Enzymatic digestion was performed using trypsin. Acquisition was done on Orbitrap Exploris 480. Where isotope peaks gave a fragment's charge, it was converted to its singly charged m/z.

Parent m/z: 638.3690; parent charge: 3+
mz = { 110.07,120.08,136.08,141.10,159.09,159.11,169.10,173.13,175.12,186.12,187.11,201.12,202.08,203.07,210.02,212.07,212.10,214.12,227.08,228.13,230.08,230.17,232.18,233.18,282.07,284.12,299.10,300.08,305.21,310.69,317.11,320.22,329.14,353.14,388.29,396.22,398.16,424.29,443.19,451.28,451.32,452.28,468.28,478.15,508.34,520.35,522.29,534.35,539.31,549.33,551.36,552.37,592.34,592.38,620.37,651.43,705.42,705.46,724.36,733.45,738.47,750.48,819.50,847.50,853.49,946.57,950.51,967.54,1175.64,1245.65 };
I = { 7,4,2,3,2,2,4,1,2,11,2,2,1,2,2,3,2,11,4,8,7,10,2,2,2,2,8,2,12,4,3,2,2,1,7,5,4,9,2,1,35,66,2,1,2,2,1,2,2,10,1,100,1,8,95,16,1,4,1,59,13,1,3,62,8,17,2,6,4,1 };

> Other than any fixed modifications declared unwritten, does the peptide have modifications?
Yes: a TMTpro tag on the N-terminus and a TMTpro tag on K12.

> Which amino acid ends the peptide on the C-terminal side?
K = lysine.

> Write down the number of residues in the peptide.
12 residues in total.

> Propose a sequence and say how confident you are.
[TMTpro]-FPAINVNDSVTK[TMTpro] [99%]

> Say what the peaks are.
120.08 = Imm-F, 141.10 = internal PA-CO, 159.11 = internal SV-CO, 169.10 = internal PA, 173.13 = internal VT-CO, 186.12 = internal NV-CO, 187.11 = internal SV, 201.12 = internal VT, 202.08 = internal ND-CO, 203.07 = internal DS, 214.12 = internal NV, 228.13 = internal IN, 230.08 = internal ND, 299.10 = internal NDS-H2O, 305.21 = cleaved tag, 317.11 = internal NDS, 329.14 = internal VND, 396.22 = internal PAIN, 424.29 = a1, 443.19 = internal NVND, 451.32 = y1, 452.28 = b1, 534.35 = y2-H2O, 549.33 = b2, 552.37 = y2, 592.38 = a3, 620.37 = b3, 651.43 = y3, 705.46 = a4, 733.45 = b4, 738.47 = y4, 819.50 = a5, 847.50 = b5, 853.49 = y5, 946.57 = b6, 950.51 = y6-NH3, 967.54 = y6, 1175.64 = b8

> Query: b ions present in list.
b1, b2, b3, b4, b5, b6 and b8.

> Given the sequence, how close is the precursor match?
Expected m/z 638.3711; deviation -3.3 ppm.